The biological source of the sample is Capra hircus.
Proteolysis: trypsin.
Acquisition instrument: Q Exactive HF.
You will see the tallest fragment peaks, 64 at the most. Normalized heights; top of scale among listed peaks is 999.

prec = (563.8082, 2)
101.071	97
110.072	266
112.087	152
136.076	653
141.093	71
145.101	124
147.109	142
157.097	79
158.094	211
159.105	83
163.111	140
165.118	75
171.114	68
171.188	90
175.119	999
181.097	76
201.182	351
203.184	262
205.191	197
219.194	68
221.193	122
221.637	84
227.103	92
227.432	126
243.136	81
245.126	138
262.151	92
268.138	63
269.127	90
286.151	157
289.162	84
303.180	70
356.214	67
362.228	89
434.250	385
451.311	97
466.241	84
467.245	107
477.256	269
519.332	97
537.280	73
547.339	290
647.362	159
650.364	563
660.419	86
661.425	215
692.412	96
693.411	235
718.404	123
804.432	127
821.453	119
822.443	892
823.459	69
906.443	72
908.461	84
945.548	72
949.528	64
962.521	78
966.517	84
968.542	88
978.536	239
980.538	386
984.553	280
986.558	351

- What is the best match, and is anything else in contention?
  {"[iTRAQ8plex]-GDLGAFSR": "99%"}

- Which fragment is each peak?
    175.119 y1
  650.364 y6
  477.256 b2
  158.094 y1-NH3
  647.362 b4
  112.087 imm(R-NH3)
  245.126 y2-NH3
  718.404 b5
  262.151 y2
  362.228 b1
  537.280 y5

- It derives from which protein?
  Peptidyl-prolyl cis-trans isomerase (PIN1, A0A8C2RDW6), residues 142 to 149.

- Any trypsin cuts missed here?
  Missed cleavages: none.

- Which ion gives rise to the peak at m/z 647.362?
  It is b4 at m/z 647.362: the first 4 residues (GDLG), charge 1+.